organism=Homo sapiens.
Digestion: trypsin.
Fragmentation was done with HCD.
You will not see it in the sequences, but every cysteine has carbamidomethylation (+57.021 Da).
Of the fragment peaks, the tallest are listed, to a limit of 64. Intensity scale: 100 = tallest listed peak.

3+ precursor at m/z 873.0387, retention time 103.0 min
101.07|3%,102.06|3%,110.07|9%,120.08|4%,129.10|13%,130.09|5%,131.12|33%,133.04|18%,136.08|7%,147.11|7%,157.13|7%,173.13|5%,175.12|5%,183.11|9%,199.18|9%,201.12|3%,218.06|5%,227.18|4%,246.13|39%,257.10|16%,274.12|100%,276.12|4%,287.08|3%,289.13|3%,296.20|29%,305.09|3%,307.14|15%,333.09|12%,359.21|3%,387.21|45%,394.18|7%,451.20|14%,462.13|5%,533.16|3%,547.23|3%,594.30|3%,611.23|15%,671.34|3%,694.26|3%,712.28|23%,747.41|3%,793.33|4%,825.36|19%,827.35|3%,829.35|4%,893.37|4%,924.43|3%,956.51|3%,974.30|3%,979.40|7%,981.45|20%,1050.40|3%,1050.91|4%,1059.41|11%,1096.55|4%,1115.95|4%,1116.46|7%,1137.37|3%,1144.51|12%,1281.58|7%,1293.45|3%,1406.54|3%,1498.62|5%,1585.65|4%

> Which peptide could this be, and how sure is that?
ICLICGDEASGCHYGVLTCGSCK
Certainty: 0.99

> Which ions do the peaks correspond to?
y1 at 147.11 | y2 at 307.14 | y3 at 394.18 | y4 at 451.20 | y5 at 611.23 | y6 at 712.28 | y7 at 825.36 | y8 at 924.43 | y9 at 981.45 | y10 at 1144.51 | y11 at 1281.58 | y13 at 1498.62 | y14 at 1585.65 | y14++ at 793.33 | y16++ at 893.37 | y18++ at 979.40 | y19++ at 1059.41 | y20++ at 1115.95 | b2 at 274.12 | b3 at 387.21 | y1-H2O at 129.10 | y1-NH3 at 130.09 | y2-H2O at 289.13 | y6-H2O at 694.26 | y19-H2O++ at 1050.40 | y19-NH3++ at 1050.91 | a2 at 246.13 | a3 at 359.21 | int. LI-CO at 199.18 | int. CG at 218.06 | int. LI at 227.18 | int. SGC-H2O at 287.08 | int. SGC at 305.09 | int. CGD at 333.09 | int. CGDE at 462.13 | int. CLIC at 547.23 | immonium E at 102.06 | immonium H at 110.07 | immonium C(cam) at 133.04 | immonium Y at 136.08 | y20++ 13C at 1116.46